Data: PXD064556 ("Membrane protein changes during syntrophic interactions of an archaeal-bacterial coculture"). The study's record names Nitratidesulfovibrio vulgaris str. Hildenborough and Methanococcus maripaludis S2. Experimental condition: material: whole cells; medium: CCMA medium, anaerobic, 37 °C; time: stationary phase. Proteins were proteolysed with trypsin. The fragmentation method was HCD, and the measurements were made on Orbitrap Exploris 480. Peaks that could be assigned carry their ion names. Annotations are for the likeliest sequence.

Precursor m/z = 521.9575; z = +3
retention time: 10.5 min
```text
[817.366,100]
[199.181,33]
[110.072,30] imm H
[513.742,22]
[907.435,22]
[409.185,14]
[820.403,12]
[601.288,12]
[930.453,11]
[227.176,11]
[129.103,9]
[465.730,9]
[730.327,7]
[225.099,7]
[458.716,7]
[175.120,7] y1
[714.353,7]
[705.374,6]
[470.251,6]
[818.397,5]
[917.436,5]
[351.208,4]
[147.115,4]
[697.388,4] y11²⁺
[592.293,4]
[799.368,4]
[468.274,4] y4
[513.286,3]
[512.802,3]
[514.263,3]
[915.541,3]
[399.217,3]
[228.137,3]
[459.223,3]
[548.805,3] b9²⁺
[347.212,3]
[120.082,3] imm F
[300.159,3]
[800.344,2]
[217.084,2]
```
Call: GLKERFEVHHGVR (0.90)
Modifications: none
Theoretical neutral mass: 1562.8430 Da
Bond coverage: 3 of 12
From protein: Chaperone protein ClpB (clpB, Q72AW6)
Position in protein: 357-369
Taxon: Nitratidesulfovibrio vulgaris
Observed mass: 1562.851 Da
Likely co-fragmented peptide: IISEMAHSR/2 at m/z 522.27, with 227.176 [b2], 470.251 [y4], 601.288 [y5], 730.327 [y6], 817.366 [y7]